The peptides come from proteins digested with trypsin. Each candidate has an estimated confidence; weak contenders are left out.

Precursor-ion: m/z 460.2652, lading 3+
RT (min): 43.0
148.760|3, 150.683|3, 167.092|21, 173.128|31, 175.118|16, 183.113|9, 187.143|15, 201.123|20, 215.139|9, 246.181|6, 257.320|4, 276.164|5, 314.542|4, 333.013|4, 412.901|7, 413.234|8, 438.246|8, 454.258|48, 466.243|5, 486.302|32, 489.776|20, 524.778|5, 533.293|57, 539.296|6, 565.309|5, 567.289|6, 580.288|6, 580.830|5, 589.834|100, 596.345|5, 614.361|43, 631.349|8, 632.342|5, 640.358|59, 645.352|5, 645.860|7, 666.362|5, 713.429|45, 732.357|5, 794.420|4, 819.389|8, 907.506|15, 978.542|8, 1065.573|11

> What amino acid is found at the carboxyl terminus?
The residue is arginine (R).

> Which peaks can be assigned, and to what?
589.834	y10^2+
640.358	y11^2+
533.293	y9^2+
454.258	y7^2+
713.429	y6
614.361	y5
486.302	y4
173.128	a2
489.776	y8^2+
201.123	b2
175.118	y1
907.506	y7
187.143	internal TL-28
1065.573	y9
215.139	internal TL
183.113	b2-18
978.542	y8
631.349	y11-18^2+
276.164	y2
524.778	y9-17^2+
580.830	y10-18^2+
466.243	internal LSAH(+57.02)
596.345	y5-18

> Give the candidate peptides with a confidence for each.
  VTLSAH(+57.02)VQPITR (confidence 0.90)

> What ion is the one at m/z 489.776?
That peak, m/z 489.776, is y8^2+: the last 8 residues (AHVQPITR), charge 2+.

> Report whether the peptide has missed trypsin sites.
There are none.